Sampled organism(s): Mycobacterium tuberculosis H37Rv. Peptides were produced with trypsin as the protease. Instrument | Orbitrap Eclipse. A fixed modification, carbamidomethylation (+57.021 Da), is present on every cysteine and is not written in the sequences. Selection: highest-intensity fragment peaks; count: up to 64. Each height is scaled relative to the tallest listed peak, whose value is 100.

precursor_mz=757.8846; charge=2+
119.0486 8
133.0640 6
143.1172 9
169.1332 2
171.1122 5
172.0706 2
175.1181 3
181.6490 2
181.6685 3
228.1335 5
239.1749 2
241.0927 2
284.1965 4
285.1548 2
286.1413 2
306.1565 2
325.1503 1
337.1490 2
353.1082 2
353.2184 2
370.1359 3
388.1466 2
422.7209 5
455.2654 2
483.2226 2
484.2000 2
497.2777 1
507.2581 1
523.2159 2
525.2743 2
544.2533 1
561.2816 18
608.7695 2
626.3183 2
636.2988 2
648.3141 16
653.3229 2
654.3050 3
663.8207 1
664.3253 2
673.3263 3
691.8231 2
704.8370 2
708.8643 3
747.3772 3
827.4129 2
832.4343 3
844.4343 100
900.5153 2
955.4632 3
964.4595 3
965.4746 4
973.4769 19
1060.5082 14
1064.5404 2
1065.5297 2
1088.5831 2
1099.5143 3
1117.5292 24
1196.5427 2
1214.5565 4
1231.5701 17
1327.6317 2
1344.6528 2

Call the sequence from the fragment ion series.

The precursor ion (m/z 757.8846, charge 2+) has a neutral mass of 1513.755 Da.

The y ions, taken from the C-terminus, build up from water plus a proton (19.018):
y1 175.1181: +156.1003 = R
y2 306.1565: +131.0384 = M
y(n) 561.2816: +255.1251 = residues not identified by this step
y(n) 648.3141: +87.0325 = S
y(n) 747.3772: +99.0631 = V
y(n) 844.4343: +97.0571 = P
y(n) 973.4769: +129.0426 = E
y(n) 1060.5082: +87.0313 = S
y(n) 1117.5292: +57.0210 = G
y(n) 1231.5701: +114.0409 = N
y(n) 1344.6528: +113.0827 = L/I
Last y -> MH+ (whole peptide): 170.11 = a gap (could be A + V, or G + L/I, in either order)

The b series goes from the N-terminus, and its starting value is a proton (1.007):
b2 171.1122: +170.1049 = a gap (could be A + V, or G + L/I, in either order)
b3 284.1965: +113.0843 = L/I
b5 455.2654: +171.0689 = a gap (could be G + N, in either order)

Sequence with mass gaps: (170.1049 Da)LNGSEPVS(255.1251 Da)MR. L stands for leucine or isoleucine, which have the same mass.

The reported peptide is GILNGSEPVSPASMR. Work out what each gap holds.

- GI: calculated 170.106, observed 170.1049
- PAS: calculated 255.122, observed 255.1251
Calculated mass 1513.756 Da; observed 1513.755 Da.

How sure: almost certain
Peak identities:
- a2, 143.1172
- b2, 171.1122
- int(NG), 172.0706
- y1, 175.1181
- int(LN), 228.1335
- b3, 284.1965
- int(LNG), 285.1548
- y2, 306.1565
- int(NGSE), 388.1466
- y8 2+, 422.7209
- b5, 455.2654
- y5-NH3, 544.2533
- y5, 561.2816
- y6, 648.3141
- b7-H2O, 653.3229
- b7-NH3, 654.3050
- y13-H2O 2+, 663.8207
- y13-NH3 2+, 664.3253
- y7, 747.3772
- y8-NH3, 827.4129
- y8, 844.4343
- y9-H2O, 955.4632
- y9, 973.4769
- y10, 1060.5082
- y11-H2O, 1099.5143
- y11, 1117.5292
- y12-NH3, 1214.5565
- y12, 1231.5701
- y13-NH3, 1327.6317
- y13, 1344.6528